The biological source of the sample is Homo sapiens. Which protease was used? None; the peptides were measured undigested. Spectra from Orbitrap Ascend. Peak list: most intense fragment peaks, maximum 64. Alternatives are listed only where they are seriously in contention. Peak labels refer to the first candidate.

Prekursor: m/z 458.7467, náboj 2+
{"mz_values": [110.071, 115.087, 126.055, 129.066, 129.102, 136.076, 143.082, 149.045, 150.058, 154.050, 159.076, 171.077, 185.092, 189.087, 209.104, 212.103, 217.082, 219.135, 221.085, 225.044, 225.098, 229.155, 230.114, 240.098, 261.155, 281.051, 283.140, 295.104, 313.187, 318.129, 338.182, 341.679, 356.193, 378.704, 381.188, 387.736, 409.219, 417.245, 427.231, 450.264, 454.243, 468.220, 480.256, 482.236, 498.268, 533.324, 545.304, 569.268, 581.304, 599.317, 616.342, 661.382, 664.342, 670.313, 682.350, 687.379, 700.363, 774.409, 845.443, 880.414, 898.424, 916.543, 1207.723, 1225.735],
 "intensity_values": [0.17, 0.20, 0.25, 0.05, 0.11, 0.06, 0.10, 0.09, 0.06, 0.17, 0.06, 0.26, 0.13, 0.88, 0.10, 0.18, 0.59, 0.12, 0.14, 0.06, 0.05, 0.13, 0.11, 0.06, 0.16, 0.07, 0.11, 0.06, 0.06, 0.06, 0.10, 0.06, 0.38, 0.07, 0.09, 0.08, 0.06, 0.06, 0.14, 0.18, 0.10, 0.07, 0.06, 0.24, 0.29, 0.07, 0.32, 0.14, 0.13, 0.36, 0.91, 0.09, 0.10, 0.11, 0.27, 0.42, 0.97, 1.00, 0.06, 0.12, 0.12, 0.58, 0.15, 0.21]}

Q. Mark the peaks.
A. 417.245: y3 +REL, 545.304: y4 +Q, 616.342: y5 +A, 687.379: y6 +A, 774.409: y7 +S, 845.443: y8 +A, 143.082: b2 +AA, 230.114: b3 +S, 599.317: y5-NH3, 378.704: y7-H2O²⁺, 212.103: b3-H2O, 283.140: b4-H2O, 482.236: b6-H2O, 115.087: a2

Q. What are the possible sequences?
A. AASAAQREL (confident)
Further peaks fit a co-eluting peptide: SETTAAHSL (2+, m/z 458.72): 217.082: b2, 219.135: y2, 318.129: b3, 356.193: y3, 427.231: y4, 498.268: y5, 700.363: y7